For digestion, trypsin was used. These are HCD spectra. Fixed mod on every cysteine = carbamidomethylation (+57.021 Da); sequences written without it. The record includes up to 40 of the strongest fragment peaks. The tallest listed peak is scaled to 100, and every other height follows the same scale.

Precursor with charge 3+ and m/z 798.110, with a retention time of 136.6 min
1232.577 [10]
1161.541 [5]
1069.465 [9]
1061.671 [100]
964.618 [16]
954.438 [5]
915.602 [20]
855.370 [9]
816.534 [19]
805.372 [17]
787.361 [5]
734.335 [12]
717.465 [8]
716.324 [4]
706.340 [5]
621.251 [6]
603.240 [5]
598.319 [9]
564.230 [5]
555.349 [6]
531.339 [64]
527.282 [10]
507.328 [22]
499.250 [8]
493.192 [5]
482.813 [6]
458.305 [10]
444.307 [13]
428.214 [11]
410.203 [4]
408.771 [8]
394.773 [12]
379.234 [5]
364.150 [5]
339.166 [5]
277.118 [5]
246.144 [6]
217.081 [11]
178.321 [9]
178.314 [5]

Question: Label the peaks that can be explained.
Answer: 1061.671 (y(11)), 531.339 (y(11)++), 507.328 (int PPLAK), 805.372 (b(8)), 964.618 (y(10)), 734.335 (b(7)), 217.081 (b(2)), 428.214 (int PTSAA), 1232.577 (b(13)), 527.282 (int PTSAAV), 555.349 (y(6)), 246.144 (y(3)), 482.813 (y(10)++), 621.251 (b(6)), 564.230 (b(5)), 364.150 (b(3)), 787.361 (b(8)-H2O), 493.192 (b(4)), 277.118 (int EF), 603.240 (b(6)-H2O), 379.234 (int PPLA), 706.340 (a(7)), 1161.541 (b(12)), 716.324 (b(7)-H2O)

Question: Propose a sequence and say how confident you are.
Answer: SEFEAGIAPTSAAVPPLAKPIVVGA, confident, 99%

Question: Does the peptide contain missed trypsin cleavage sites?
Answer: No missed cleavages.

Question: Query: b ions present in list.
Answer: b2, b3, b4, b5, b6, b7, b8, b12 and b13.

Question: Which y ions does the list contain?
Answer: y3, y6, y10 and y11.